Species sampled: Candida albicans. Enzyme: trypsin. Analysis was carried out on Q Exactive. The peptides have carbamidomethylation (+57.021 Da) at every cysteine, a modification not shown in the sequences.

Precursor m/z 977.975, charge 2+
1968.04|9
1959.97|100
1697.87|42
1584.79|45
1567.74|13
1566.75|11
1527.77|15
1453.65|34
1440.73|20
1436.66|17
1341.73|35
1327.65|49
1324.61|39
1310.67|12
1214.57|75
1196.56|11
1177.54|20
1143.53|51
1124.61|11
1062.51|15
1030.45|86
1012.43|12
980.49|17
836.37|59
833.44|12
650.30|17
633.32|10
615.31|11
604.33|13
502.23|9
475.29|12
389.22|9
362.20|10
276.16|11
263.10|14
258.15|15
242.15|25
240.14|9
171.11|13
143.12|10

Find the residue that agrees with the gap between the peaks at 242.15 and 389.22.
It works out to 147.07, which fits phenylalanine (F) (residue mass 147.07).

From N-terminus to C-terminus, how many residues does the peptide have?
Number of residues: 17.

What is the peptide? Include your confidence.
1. GIAFLEFDNDTQEIQSK, secure

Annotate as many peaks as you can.
362.20 (y3) | 475.29 (y4) | 604.33 (y5) | 833.44 (y7) | 1062.51 (y9) | 1177.54 (y10) | 1324.61 (y11) | 1453.65 (y12) | 171.11 (b2) | 242.15 (b3) | 389.22 (b4) | 143.12 (a2)

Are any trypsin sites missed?
None were missed.